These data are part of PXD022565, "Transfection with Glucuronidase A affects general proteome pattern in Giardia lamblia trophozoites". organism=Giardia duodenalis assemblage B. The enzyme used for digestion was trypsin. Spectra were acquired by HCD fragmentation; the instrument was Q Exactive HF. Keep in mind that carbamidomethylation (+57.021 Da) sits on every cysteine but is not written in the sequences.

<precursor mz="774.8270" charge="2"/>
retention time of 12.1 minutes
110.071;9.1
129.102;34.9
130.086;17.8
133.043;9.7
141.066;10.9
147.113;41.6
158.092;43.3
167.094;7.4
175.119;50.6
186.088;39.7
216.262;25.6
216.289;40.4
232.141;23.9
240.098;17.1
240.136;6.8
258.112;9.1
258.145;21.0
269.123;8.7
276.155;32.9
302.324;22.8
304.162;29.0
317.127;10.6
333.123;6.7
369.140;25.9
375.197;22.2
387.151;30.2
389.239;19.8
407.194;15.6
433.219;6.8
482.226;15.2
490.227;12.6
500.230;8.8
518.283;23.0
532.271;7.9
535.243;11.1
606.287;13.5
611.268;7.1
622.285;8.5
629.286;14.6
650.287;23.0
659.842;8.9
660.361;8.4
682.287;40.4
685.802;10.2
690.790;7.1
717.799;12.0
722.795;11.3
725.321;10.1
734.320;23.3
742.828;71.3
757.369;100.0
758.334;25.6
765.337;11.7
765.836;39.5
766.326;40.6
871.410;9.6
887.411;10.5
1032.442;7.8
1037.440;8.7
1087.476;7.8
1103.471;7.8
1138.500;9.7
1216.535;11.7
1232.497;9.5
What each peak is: p-CH4SO++ at 742.828; a2 at 158.092; y1 at 147.113; y11++ at 682.287; b2 at 186.088; y1-H2O at 129.102; y2 at 276.155; y11-CH4SO++ at 650.287; y2-H2O at 258.145; y1-NH3 at 130.086; y3 at 407.194; y5 at 606.287; y12++ at 717.799; y10 at 1216.535; y9-H2O++ at 535.243; y12-CH4SO++ at 685.802; y7 at 871.410; H immonium at 110.071; b3-CH4SO at 269.123; y9 at 1087.476; b3 at 333.123
Sequence: NAM[Oxidation]ETDHQAQMEK (99%)
Modifications: oxidation on M3
Error: +3.2 ppm
Bonds covered: 9 of 12
From protein: Chromosome segregation protein SMC (QR46_4593, A0A132NMY9)
Residues: 300-312
Neutral mass: 1547.639 Da